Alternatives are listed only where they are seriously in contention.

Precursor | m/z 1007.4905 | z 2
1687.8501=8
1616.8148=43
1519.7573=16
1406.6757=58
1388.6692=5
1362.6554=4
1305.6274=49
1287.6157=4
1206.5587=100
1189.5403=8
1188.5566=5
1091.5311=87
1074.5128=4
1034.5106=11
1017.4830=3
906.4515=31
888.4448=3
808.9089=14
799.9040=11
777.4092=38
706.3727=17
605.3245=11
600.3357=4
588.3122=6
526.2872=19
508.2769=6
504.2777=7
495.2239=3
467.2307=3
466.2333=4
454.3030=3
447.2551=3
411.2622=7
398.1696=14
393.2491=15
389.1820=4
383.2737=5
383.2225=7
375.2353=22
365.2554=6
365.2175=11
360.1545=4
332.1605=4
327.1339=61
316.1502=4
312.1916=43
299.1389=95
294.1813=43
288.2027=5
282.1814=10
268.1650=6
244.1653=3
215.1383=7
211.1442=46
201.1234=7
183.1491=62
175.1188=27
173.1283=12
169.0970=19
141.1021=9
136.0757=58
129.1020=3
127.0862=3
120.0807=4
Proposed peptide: YYAPLTVDGQEATTESLR (high)
Calculated mass: 2012.9691 Da
Precursor mass error: -1.3 ppm
Intensity explained: 92%
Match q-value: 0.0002
Protein's organism: Salpingoeca rosetta
Measured neutral mass: 2012.966 Da
Annotated peaks: [(1206.5587, "y11"), (299.1389, "a2"), (1091.5311, "y10"), (183.1491, "int(PL-CO)"), (327.1339, "b2"), (1406.6757, "y13"), (136.0757, "Y immonium"), (1305.6274, "y12"), (211.1442, "int(PL)"), (294.1813, "int(PLT-H2O)"), (312.1916, "int(PLT)"), (1616.8148, "y15"), (777.4092, "y7"), (906.4515, "y8"), (175.1188, "y1"), (375.2353, "y3"), (526.2872, "int(PLTVD)"), (169.0970, "int(AP)"), (706.3727, "y6"), (1519.7573, "y14"), (398.1696, "b3"), (808.9089, "y15²⁺"), (173.1283, "int(TV-CO)"), (1034.5106, "y9"), (799.9040, "y15-H2O²⁺"), (605.3245, "y5"), (282.1814, "int(APL)"), (141.1021, "int(AP-CO)"), (1687.8501, "y16"), (1189.5403, "y11-NH3"), (201.1234, "int(TV)"), (411.2622, "int(PLTV)"), (504.2777, "y4"), (215.1383, "int(LT)"), (1388.6692, "y13-H2O"), (1188.5566, "y11-H2O"), (288.2027, "y2"), (1074.5128, "y10-NH3"), (332.1605, "int(YAP)"), (316.1502, "int(TVD)"), (1287.6157, "y12-H2O"), (1017.4830, "y9-NH3"), (467.2307, "a4"), (495.2239, "b4"), (888.4448, "y8-H2O")]

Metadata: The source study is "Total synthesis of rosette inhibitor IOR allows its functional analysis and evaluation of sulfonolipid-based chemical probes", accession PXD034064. Digestion protease: trypsin.